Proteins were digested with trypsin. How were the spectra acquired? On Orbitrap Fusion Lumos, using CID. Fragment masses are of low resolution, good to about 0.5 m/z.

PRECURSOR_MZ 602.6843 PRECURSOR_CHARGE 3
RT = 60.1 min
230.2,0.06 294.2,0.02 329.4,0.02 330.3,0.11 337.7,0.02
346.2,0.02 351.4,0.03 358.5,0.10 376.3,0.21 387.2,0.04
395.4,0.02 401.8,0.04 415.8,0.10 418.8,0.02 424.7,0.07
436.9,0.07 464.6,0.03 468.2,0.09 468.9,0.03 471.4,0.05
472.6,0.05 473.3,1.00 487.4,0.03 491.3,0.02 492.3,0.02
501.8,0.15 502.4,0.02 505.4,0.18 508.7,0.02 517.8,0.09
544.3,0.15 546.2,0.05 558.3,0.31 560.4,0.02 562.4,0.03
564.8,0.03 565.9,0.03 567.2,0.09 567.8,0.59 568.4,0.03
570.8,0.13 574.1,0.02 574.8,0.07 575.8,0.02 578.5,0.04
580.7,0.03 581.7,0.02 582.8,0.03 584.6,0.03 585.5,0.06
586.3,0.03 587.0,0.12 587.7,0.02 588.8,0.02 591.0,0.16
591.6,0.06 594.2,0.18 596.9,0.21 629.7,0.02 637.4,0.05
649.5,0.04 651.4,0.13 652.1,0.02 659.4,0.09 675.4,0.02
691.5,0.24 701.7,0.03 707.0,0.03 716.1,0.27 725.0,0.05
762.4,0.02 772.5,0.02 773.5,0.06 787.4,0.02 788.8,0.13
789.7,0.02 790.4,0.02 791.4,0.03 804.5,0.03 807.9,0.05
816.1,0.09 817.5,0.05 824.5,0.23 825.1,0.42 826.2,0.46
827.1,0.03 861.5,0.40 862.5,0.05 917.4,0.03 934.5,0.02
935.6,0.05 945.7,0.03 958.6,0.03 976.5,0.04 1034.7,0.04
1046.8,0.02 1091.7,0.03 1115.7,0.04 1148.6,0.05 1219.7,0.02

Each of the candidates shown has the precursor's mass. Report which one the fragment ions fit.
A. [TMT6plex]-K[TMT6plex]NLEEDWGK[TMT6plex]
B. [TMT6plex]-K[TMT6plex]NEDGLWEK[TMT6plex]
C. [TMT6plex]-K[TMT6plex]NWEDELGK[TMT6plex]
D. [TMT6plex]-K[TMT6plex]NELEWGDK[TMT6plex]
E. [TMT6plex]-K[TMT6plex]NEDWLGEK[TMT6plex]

Chosen: B ([TMT6plex]-K[TMT6plex]NEDGLWEK[TMT6plex]). Ion matches (b and y): 9 for A, 20 for B, 14 for C, 12 for D and 18 for E.

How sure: 0.99
What each peak is:
376.3,y1+
415.8,b3++
473.3,b4++
501.8,b5++
505.4,y2+
544.3,y7-H2O++
558.3,b6++
596.9,precursor-H2O+++
651.4,b7++
691.5,y3+
716.1,b8++
804.5,y4+
861.5,y5+
862.5,y5+ 13C
945.7,b4+
976.5,y6+
1115.7,b6+
1219.7,y8+